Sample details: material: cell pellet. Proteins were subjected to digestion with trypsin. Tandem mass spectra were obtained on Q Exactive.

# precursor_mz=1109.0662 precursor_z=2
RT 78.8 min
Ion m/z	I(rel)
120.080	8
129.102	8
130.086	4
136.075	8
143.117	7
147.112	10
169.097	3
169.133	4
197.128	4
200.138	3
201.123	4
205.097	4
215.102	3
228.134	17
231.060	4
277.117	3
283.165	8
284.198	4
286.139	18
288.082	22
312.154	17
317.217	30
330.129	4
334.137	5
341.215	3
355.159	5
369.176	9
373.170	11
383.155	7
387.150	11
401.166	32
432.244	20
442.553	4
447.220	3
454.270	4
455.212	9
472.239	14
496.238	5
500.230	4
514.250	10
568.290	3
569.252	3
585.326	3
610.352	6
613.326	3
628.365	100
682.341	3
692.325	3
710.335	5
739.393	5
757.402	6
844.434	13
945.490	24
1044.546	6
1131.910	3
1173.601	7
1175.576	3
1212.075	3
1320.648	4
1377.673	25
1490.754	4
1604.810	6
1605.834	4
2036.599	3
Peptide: VDDGLLNLGFEVTSEPVDGLK
Match confidence: 99%
Modified residues: none | Formula: C98H157N23O35 | Theoretical neutral mass: 2216.1212 Da | Mass error: -1.5 ppm | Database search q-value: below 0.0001 | Residues whose order the peaks leave open: V1-D2, P16-V17, G19-L20
Peak identities: 628.365 [y6] | 401.166 [internal-DDGL] | 317.217 [y3] | 1377.673 [y13] | 945.490 [y9] | 288.082 [internal-DDG] | 432.244 [y4] | 286.139 [internal-DGL] | 312.154 [internal-PVD] | 228.134 [internal-LN] | 472.239 [a5] | 844.434 [y8] | 387.150 [b4] | 147.112 [y1] | 369.176 [internal-PVDG] | 129.102 [y1-18] | 120.080 [Imm-F] | 1173.601 [b11] | 1044.546 [b10] | 1604.810 [y15] | 610.352 [y6-18] | 757.402 [y7] | 739.393 [y7-18] | 334.137 [internal-GFE] | 710.335 [b7-17] | 130.086 [y1-17] | 197.128 [internal-PV] | 201.123 [internal-VT] | 1320.648 [y12] | 205.097 [internal-GF] | 330.129 [b3] | 231.060 [internal-DD] | 169.133 [internal-PV-28] | 500.230 [b5] | 1490.754 [y14] | 284.198 [internal-GLL] | 277.117 [internal-FE] | 200.138 [internal-LN-28] | 447.220 [internal-LGFE] | 341.215 [internal-LLN] | 215.102 [b2] | 585.326 [a6] | 613.326 [b6]